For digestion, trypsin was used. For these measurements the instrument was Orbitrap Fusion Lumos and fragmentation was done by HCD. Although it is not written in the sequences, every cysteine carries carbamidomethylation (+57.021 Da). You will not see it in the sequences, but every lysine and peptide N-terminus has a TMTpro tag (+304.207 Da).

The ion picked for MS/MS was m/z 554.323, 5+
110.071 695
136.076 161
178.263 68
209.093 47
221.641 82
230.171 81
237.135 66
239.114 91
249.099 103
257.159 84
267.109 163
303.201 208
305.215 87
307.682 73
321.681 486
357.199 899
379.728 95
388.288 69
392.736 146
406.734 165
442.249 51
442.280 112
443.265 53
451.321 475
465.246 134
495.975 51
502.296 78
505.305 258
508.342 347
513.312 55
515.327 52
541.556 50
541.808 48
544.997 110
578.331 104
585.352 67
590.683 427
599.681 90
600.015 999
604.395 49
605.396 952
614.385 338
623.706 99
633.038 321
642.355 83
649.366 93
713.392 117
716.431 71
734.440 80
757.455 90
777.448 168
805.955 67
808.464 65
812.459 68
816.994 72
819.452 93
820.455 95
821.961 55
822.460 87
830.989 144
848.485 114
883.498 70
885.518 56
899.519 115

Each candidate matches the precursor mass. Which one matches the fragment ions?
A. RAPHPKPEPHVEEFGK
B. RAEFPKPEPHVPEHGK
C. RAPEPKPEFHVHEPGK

Answer: C
Per candidate, the matched b and y ions number 3 for A, 7 for B and 12 for C.

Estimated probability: 99%
Annotation: 600.02: b10^3, 605.40: y3, 110.07: H immonium, 451.32: y1, 508.34: y2, 633.04: b11^3, 505.31: b8^3, 303.20: y3^2, 267.11: int(HE), 830.99: b9^2, 899.52: b10^2, 249.10: int(HE-18), 379.73: b4^2, 239.11: int(HE-28), 757.46: b8^2, 305.22: whole tag, 734.44: y4, 716.43: y4-18, 237.14: int(HV), 515.33: b2-17
Likely also present: HAEAVAYYK (3+), giving 513.31: b2, 614.39: y2, 642.36: b3, 713.39: b4, 777.45: y3, 812.46: b5, 848.49: y4, 883.50: b6